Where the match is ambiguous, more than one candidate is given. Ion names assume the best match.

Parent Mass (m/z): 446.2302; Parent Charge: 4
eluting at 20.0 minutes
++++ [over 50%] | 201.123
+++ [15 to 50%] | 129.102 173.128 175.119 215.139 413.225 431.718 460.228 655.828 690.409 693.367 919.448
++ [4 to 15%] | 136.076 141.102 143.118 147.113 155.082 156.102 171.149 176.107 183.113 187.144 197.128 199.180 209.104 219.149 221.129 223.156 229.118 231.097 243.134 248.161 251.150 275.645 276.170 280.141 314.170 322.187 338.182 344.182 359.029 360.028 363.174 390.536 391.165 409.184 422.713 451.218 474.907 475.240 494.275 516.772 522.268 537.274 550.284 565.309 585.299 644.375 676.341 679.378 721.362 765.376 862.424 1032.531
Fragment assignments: 175.119: y1, 276.170: y2, 413.225: y3, 550.284: y4, 275.645: y4 2+, 765.376: y7, 862.424: y8, 431.718: y8 2+, 919.448: y9, 460.228: y9 2+, 1032.531: y10, 516.772: y10 2+, 585.299: y11 2+, 390.536: y11 3+, 229.118: b2, 422.713: y8-H2O 2+, 451.218: y9-H2O 2+, 676.341: b14-H2O 2+, 201.123: a2, 155.082: GP internal, 209.104: AH internal, 215.139: IE-CO internal, 223.156: HL-CO internal, 243.134: IE internal, 251.150: HL internal, 280.141: AAH internal, 314.170: IEA internal, 322.187: AHL internal, 409.184: EAAH internal
Interpretation: DLIEAAHLGPGGTHHTR
Reliability: 99%
Modifications: none; Formula: C76H120N26O24; Precursor error: -2.9 ppm; Share of listed intensity explained: 52%; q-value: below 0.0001; Protein match: Zinc finger and BTB domain-containing protein 11 (ZBTB11, O95625); Organism: Homo sapiens; Observed mass: 1780.892 Da

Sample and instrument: Biological source: Homo sapiens. Sample conditions: strain: HEK293T; material: cells; treatment: paclitaxel (mitotic arrest); time: mitosis; medium: DMEM with 10% fetal bovine serum; extract: anti-FLAG immunoprecipitation, in-gel digest. Protease used: trypsin. Instrument used: Q Exactive HF. Fragmentation used: HCD.